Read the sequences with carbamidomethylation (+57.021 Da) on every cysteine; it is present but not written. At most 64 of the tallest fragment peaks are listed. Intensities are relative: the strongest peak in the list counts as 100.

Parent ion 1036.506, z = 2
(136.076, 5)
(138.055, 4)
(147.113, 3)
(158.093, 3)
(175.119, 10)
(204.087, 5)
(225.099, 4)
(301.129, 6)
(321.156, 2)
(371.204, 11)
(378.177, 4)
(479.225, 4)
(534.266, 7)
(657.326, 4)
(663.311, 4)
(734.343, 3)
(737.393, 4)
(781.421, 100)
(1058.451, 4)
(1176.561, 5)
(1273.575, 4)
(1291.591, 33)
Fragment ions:
- 175.119: y1 +R
- 781.421: y6
- 1291.591: b11
- 158.093: y1-NH3
- 1273.575: b11-H2O
First choice: QKCKEM[+15.9949]NADAVFAFQLR, probability 60%
Observed mass: 2070.997 Da

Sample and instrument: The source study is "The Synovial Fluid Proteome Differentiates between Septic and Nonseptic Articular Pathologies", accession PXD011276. The sample analysed here came from Equus caballus. The sample: material: synovial fluid; health: osteoarthritis; extract: ProteoMiner low-abundance protein enrichment, on-bead tryptic digest. Digestion: trypsin. The experiment used Q Exactive as its mass spectrometer.